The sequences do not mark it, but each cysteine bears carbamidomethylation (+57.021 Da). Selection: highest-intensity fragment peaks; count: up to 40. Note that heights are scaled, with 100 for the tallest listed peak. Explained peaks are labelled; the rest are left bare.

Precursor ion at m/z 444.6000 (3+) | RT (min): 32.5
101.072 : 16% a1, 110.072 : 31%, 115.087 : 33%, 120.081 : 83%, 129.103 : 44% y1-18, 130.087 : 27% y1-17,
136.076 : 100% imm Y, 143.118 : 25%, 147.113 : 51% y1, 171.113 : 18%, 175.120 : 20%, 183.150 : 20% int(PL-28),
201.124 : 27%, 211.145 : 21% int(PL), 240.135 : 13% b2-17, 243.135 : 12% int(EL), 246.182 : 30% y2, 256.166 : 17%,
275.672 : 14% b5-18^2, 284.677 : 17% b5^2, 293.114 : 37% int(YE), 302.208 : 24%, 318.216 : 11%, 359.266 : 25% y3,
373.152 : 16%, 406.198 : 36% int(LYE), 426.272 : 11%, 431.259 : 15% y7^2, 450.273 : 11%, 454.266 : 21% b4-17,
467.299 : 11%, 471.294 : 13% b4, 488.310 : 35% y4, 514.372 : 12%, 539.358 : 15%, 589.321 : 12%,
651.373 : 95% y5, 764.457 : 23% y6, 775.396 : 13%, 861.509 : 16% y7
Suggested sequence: QKLTPLYELVK
ID confidence: highly likely, 90%
Modified residues: none | Formula: C63H106N14O17 | Monoisotopic mass: 1330.7860 Da | Intensity explained: 63% | Cleavages seen: 7 of 10 | Taxon: Homo sapiens | Neutral mass: 1330.778 Da | Residues the ladder does not order: Q1-T4

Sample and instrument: organism=Homo sapiens. Experimental condition: material: blood plasma; clinical group: obesity; extract: undepleted plasma digest. The proteins were cleaved with trypsin. The data were collected using HCD fragmentation.